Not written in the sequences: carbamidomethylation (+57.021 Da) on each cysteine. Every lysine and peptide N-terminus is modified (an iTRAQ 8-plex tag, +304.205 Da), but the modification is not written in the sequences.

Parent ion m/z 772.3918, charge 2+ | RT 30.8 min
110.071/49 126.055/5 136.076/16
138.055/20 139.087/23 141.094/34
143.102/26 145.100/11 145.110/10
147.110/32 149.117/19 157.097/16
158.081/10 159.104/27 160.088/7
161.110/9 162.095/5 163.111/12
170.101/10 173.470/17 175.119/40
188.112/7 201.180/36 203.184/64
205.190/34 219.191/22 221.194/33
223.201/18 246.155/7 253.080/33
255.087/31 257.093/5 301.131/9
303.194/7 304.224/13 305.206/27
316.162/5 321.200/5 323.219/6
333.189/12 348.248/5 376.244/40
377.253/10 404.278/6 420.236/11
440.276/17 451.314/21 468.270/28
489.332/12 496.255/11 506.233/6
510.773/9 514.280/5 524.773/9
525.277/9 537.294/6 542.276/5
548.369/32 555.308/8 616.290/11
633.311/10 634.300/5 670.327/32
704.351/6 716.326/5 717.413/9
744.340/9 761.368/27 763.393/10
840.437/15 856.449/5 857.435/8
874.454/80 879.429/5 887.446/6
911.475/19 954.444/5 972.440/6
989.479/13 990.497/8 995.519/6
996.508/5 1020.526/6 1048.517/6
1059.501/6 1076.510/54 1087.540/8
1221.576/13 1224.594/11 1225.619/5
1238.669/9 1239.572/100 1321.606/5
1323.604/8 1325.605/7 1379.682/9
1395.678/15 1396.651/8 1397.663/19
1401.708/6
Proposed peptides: {"YSDLGAHYSAR": "high"}
Elemental formula: C61[13C]7H102N19[15N]O21
Precursor mass error: -2.8 ppm
Explained intensity: 32%
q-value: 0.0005
Precursor neutral mass: 1542.769 Da
Peak assignments: {"874.454": "y8", "1076.510": "y10", "110.071": "imm. H", "175.119": "y1", "670.327": "b3", "468.270": "b1", "761.368": "y7", "911.475": "b6", "440.276": "a1", "136.076": "imm. Y", "840.437": "b5", "989.479": "y9", "333.189": "y3", "616.290": "y5-NH3", "496.255": "y4", "633.311": "y5", "763.393": "prec-H2O++", "525.277": "b7++ isotope", "744.340": "y7-NH3", "524.773": "b7++", "857.435": "y8-NH3", "555.308": "b2", "246.155": "y2", "704.351": "y6", "1059.501": "y10-NH3", "537.294": "b2-H2O", "972.440": "y9-NH3", "856.449": "y8-H2O", "316.162": "y3-NH3"}

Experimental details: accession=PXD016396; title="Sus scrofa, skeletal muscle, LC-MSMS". In terms of species, the sample is from Sus scrofa domesticus. Recorded for this sample: run type: fraction series; strain: Duroc x Landrace x Large White crossbred; material: longissimus dorsi skeletal muscle; multiplexed diets: control (1.31% lysine), lysine deficiency (0.83% lysine), lysine rescue, pooled reference; fraction: 14. The peptides result from digestion with trypsin. Which instrument and fragmentation? Orbitrap Fusion and HCD.